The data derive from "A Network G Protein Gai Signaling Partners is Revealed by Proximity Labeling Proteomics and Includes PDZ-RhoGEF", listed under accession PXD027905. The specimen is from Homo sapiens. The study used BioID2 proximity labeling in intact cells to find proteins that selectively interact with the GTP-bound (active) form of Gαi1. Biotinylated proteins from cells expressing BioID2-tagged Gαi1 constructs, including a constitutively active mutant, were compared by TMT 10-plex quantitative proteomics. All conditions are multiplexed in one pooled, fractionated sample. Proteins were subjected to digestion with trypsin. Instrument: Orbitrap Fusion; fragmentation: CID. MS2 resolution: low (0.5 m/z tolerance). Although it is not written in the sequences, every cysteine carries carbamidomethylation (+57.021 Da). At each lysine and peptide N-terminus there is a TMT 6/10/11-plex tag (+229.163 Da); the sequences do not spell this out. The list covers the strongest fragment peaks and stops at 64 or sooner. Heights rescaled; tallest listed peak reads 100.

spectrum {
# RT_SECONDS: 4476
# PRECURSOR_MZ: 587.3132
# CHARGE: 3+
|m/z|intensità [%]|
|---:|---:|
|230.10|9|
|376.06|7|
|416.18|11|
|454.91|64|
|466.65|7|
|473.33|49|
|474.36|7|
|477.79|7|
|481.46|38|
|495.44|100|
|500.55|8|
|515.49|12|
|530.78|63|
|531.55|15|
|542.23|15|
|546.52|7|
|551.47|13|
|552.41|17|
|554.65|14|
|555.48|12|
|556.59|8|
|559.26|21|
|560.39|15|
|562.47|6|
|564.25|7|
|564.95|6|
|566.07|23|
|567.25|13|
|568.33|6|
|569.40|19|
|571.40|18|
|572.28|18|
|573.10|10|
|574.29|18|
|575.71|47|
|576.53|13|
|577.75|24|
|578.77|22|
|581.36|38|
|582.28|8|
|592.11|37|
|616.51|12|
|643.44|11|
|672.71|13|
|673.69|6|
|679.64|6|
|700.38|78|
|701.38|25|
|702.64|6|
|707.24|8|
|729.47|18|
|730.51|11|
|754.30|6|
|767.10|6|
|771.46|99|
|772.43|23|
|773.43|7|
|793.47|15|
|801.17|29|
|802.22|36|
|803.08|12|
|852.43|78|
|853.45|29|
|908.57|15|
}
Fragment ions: 416.18 (y(3)+), 643.44 (y(5)+), 700.38 (y(6)+), 771.46 (y(7)+), 908.57 (y(8)+), 454.91 (y(8)++), 592.11 (b(4)+), 852.43 (b(6)+), 495.44 (b(7)++), 530.78 (b(8)++), 559.26 (b(9)++), 616.51 (b(10)++), 672.71 (b(11)++), 729.47 (b(12)++), 793.47 (b(13)++), 574.29 (b(4)-H2O+), 581.36 (precursor-H2O+++), 701.38 (y(6)+ 13C), 772.43 (y(7)+ 13C), 853.45 (b(6)+ 13C)
Possible peptides:
* STSSPYHAGNLLQR | confident, 99%
Mods: only the fixed ones
Monoisotopic mass: 1758.9216 Da
Mass error: -2.2 ppm
Intensity explained: 55%
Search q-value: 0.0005
Source protein: Inactive tyrosine-protein kinase PEAK1 (PEAK1, Q9H792)
Protein positions: 875-888
Species: Homo sapiens
Measured neutral mass: 1758.918 Da